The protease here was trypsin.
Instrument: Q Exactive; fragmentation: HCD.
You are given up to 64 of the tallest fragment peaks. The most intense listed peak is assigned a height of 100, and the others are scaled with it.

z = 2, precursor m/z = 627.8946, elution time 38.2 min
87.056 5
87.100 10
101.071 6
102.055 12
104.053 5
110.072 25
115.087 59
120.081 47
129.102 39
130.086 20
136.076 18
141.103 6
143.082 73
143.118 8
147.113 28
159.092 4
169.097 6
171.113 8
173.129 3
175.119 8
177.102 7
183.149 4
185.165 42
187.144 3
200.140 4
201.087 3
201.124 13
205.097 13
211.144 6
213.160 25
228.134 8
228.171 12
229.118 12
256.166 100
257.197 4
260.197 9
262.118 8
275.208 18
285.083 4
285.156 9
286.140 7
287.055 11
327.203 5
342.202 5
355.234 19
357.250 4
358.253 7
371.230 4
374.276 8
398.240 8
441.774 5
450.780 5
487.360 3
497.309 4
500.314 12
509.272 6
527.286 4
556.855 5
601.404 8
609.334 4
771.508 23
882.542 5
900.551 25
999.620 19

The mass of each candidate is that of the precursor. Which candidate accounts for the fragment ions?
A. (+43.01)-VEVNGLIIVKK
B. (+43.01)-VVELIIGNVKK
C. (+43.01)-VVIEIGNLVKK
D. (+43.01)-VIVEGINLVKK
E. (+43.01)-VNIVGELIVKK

D, namely (+43.01)-VIVEGINLVKK.

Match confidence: 0.90
What each peak is: {"y1": 147.113, "y2": 275.208, "y3": 374.276, "y4": 487.360, "y5": 601.404, "y7": 771.508, "y8": 900.551, "y8++": 450.780, "y9": 999.620, "y9++": 500.314, "y10++": 556.855, "b1": 143.082, "b2": 256.166, "b3": 355.234, "y1-H2O": 129.102, "y1-NH3": 130.086, "y2-H2O": 257.197, "y3-NH3": 357.250, "y8-H2O": 882.542, "y8-H2O++": 441.774, "a1": 115.087, "a2": 228.171, "int GI-CO": 143.118, "int GI": 171.113, "int IV-CO": 185.165, "int IN-CO": 200.140, "int VE-CO": 201.124, "int IV": 213.160, "int IN": 228.134, "int VE": 229.118, "int GIN": 285.156, "int VEG": 286.140, "int NLV": 327.203, "int IVE": 342.202, "int GINL": 398.240, "imm. N": 87.056, "imm. E": 102.055}